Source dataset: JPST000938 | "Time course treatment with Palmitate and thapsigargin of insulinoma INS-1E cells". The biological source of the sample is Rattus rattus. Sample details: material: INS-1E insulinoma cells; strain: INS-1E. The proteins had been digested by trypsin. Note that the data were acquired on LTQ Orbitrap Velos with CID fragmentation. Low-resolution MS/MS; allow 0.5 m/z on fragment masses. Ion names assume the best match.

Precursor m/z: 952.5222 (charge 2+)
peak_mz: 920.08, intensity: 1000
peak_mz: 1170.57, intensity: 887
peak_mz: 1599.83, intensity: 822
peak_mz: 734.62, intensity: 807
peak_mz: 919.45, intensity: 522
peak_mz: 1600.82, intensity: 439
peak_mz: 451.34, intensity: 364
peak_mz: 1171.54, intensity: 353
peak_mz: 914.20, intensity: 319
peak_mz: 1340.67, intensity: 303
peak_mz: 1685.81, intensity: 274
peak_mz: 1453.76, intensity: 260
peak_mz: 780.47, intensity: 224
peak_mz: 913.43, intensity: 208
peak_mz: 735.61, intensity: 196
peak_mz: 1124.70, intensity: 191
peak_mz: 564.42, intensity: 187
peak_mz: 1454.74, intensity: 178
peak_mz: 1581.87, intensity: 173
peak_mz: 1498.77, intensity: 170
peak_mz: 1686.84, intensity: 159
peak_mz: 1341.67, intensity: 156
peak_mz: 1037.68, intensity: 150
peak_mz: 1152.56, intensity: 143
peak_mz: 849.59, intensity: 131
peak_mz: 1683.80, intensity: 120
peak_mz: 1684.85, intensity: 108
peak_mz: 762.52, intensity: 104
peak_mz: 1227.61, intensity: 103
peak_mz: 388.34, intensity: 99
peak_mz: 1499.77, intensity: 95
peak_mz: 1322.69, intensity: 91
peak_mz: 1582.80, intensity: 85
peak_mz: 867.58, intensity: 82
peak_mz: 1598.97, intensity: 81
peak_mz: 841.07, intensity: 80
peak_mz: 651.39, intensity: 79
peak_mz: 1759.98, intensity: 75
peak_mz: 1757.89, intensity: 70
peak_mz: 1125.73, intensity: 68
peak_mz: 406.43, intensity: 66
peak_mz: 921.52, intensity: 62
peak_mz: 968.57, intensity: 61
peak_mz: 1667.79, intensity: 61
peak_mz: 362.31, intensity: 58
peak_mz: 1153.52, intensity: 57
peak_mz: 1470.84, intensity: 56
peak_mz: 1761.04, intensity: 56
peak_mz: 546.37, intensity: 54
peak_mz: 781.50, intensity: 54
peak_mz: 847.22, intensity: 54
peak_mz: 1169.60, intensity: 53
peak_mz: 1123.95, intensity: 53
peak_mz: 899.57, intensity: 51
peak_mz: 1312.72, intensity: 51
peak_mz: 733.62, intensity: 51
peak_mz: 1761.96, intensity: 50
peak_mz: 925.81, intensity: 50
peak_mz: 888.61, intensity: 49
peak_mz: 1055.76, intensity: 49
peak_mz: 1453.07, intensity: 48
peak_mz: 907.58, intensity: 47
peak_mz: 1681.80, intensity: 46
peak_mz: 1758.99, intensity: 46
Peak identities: {"b1": 406.43, "y1": 451.34, "y2 or b3": 564.42, "b4": 651.39, "y4": 734.62, "y4 iso1": 735.61, "b5-18": 762.52, "b5": 780.47, "b5 iso1": 781.50, "y5": 849.59, "b6": 867.58, "b7": 968.57, "y7": 1037.68, "y8": 1124.70, "y8 iso1": 1125.73, "b9-18": 1152.56, "b9-18 iso1": 1153.52, "b9": 1170.57, "b9 iso1": 1171.54, "b10": 1227.61, "a11": 1312.72, "b11-18 or y10-18": 1322.69, "y10 or b11": 1340.67, "b12": 1453.76, "b12 iso1": 1454.74, "y12": 1498.77, "y12 iso1": 1499.77}
Proposed peptide: (+304.21)-TGTSESTSDGLLK(+304.21)
Posterior probability: 99%
Modifications: an iTRAQ 8-plex tag on the N-terminus and an iTRAQ 8-plex tag on K13
Calculated mass: 1903.0360 Da
Intensity explained: 49%
Neutral mass: 1903.030 Da
Stretches of unproven order: G2-S4